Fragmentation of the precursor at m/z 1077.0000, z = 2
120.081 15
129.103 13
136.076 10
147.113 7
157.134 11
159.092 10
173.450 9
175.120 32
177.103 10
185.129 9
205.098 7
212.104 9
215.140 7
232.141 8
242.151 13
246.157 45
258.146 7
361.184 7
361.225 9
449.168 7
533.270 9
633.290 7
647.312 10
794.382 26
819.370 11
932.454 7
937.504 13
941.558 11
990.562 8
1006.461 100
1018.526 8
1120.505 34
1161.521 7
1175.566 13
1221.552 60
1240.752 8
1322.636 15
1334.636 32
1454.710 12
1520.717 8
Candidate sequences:
1. ALGFEDWLTNPDFNTADAR - confident, 99%
Modified residues: none
Calculated mass: 2151.9861 Da
Precursor mass error: -0.3 ppm
Explained intensity: 76%
Cleavages seen: 13 of 18
Precursor neutral mass: 2151.985 Da
Order taken from the database: A1-L2, F4-D6, P11-D12, T15-A16
What each peak is:
1006.461 y(9)
1221.552 y(11)
246.157 y(2)
1120.505 y(10)
1334.636 y(12)
175.120 y(1)
794.382 y(7)
120.081 immonium F
242.151 b(3)
819.370 b(7)
157.134 a(2)
647.312 y(6)
177.103 internal-GF-28
159.092 immonium W
185.129 b(2)
533.270 y(5)
212.104 internal-NP
1520.717 y(13)
449.168 internal-GFED
633.290 b(6)
361.184 y(3)
215.140 internal-LT
205.098 internal-GF
932.454 b(8)

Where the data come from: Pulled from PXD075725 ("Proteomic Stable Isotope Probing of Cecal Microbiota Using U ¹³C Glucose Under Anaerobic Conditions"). Experimental condition: organism: mouse cecal microbiota; treatment: 100% U-13C glucose labelling; medium: deoxygenated M9 medium with 0.3 g/L sodium thioglycolate; setting: anaerobic incubation. Proteolysis: trypsin. MS2 spectra: HCD, acquired on Orbitrap Fusion Lumos.